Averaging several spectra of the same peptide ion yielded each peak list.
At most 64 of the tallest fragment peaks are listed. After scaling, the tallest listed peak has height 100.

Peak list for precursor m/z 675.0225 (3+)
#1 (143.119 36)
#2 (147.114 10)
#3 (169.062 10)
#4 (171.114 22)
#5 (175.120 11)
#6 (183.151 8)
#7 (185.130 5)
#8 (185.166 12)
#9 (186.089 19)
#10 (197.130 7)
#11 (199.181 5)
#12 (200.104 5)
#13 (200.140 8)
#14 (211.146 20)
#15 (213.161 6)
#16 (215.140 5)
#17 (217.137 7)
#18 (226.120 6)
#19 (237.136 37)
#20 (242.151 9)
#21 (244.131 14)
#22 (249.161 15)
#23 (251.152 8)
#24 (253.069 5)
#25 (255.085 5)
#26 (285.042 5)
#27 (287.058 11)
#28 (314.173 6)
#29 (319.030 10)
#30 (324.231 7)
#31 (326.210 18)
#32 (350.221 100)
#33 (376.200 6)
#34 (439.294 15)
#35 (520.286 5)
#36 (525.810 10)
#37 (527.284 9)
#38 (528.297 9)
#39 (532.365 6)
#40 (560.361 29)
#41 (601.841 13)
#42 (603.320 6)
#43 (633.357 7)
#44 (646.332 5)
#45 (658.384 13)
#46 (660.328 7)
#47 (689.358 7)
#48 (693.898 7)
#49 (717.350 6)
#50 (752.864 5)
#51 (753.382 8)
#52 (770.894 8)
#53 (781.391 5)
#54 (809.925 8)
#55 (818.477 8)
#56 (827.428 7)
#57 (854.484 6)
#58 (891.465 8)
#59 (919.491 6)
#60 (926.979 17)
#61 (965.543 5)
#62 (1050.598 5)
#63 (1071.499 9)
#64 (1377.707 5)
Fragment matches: {"y1": 147.11, "y4": 520.29, "y5": 633.36, "y8": 919.49, "y12": 1377.71, "y12(2+)": 689.36, "y13(2+)": 770.89, "y14(2+)": 827.43, "y16(2+)": 891.47, "y17(2+)": 926.98, "b2": 171.11, "b3": 242.15, "a2": 143.12, "internal-AGA": 200.10}
Hits:
* AVAGALYSQDKGQTLEMIK (0.99)
Modifications: none
Monoisotopic mass: 2022.0456 Da
Protein: Putative D-alanyl-D-alanine carboxypeptidase (yfeW, P77619)

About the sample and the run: The specimen is from Escherichia coli. Fragmentation was done with HCD.